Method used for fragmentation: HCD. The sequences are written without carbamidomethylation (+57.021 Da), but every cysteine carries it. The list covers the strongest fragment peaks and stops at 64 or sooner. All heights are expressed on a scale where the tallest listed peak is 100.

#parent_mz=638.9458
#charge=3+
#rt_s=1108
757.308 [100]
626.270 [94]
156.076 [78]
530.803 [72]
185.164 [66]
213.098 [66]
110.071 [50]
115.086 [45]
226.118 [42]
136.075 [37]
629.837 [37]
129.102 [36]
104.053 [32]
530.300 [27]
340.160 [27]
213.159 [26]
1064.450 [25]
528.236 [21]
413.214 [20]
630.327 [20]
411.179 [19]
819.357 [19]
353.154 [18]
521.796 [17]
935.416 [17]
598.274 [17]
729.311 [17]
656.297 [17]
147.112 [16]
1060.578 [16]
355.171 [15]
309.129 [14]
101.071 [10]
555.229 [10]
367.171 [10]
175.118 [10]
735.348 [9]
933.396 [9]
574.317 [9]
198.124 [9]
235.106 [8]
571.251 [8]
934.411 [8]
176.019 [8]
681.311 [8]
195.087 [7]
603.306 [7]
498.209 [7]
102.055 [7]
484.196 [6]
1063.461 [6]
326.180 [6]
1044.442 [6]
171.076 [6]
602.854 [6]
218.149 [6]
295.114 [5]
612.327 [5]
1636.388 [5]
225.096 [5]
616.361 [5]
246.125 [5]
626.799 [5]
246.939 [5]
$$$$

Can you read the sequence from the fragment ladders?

Precursor m/z = 638.9458, charge = 3+, neutral mass = 1913.816 Da.

y series, reading in from the C-terminus, initial value water plus a proton (19.018):
y1 156.076: +137.058 = H
y2 213.098: +57.022 = G
y3 326.180: +113.082 = L/I
y4 413.214: +87.034 = S
y5 528.236: +115.022 = D
y6 656.297: +128.061 = Q
y7 819.357: +163.060 = Y
y8 933.396: +114.039 = N
Final y -> MH+: 981.43 = residues left unassigned

Stepping through the b ions from the N-terminus, beginning from a proton (1.007):
b? 411.179: +410.172 = residues left unassigned
b? 498.209: +87.030 = S
b? 555.229: +57.020 = G
b? 626.270: +71.041 = A
b? 757.308: +131.038 = M

b 757.308 plus y 933.396 differs from the neutral mass plus two protons by 225.13 = possibly P + Q

From these steps alone: [410.172 Da]SGAM[225.13 Da]NYQDSLGH. L is written for L/I.

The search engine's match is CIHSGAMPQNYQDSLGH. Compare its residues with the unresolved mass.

The gap of 410.172 is C(+57.02)IH, calculated 410.174.
The gap of 225.13 is PQ, calculated 225.111.
Peptide mass: 1913.815 Da (calculated).

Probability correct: 99%
Peak labels: 757.308 (b7) | 626.270 (b6) | 156.076 (y1) | 213.098 (y2) | 110.071 (imm(H)) | 226.118 (int PQ) | 136.075 (imm(Y)) | 104.053 (imm(M)) | 340.160 (int PQN) | 528.236 (y5) | 413.214 (y4) | 411.179 (b3) | 819.357 (y7) | 353.154 (int HSGA) | 598.274 (a6) | 729.311 (a7) | 656.297 (y6) | 101.071 (imm(Q)) | 555.229 (b5) | 933.396 (y8) | 198.124 (int PQ-CO) | 571.251 (y10-NH3++) | 195.087 (y2-H2O) | 498.209 (b4) | 326.180 (y3) | 1044.442 (y9-NH3) | 225.096 (int HS) | 246.125 (a2)